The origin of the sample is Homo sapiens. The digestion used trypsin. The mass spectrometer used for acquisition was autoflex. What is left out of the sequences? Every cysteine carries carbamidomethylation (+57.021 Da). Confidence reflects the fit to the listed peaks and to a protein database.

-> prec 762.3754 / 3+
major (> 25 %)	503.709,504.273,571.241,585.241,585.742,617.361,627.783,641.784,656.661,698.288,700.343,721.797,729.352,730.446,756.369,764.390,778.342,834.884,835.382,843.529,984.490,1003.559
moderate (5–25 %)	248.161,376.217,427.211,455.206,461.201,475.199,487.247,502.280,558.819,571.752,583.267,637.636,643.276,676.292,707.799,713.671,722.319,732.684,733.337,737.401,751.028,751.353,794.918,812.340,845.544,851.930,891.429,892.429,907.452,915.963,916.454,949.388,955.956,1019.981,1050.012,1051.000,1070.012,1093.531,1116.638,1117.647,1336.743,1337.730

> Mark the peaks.
m/z 248.161: y(2)+ +TK
m/z 376.217: y(4)+ +GA
m/z 504.273: y(5)+ +Q
m/z 617.361: y(6)+ +I
m/z 730.446: y(7)+ +L
m/z 843.529: y(8)+ +L
m/z 1003.559: y(9)+ +C
m/z 502.280: y(9)++
m/z 1116.638: y(10)+ +I
m/z 558.819: y(10)++
m/z 1336.743: y(12)+ +GY
m/z 737.401: y(13)++ +H
m/z 851.930: y(15)++ +DN
m/z 915.963: y(16)++ +Q
m/z 984.490: y(17)++ +H
m/z 656.661: y(17)+++
m/z 1050.012: y(18)++ +M
m/z 700.343: y(18)+++
m/z 1093.531: y(19)++ +S
m/z 729.352: y(19)+++
m/z 455.206: b(4)+
m/z 583.267: b(5)+ +Q
m/z 698.288: b(6)+ +D
m/z 812.340: b(7)+ +N
m/z 949.388: b(8)+ +H
m/z 475.199: b(8)++
m/z 503.709: b(9)++ +G
m/z 585.241: b(10)++ +Y
m/z 641.784: b(11)++ +I
m/z 721.797: b(12)++ +C
m/z 778.342: b(13)++ +L
m/z 834.884: b(14)++ +L
m/z 891.429: b(15)++ +I
m/z 1070.012: b(19)++
m/z 487.247: y(5)-NH3+
m/z 907.452: y(16)-NH3++
m/z 427.211: a(4)+
m/z 756.369: precursor-H2O+++
m/z 585.742: b(10)++ 13C
m/z 835.382: b(14)++ 13C
m/z 1117.647: y(10)+ 13C

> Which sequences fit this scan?
1) VSMHQDNHGYICLLIQGATK (prob. 0.99)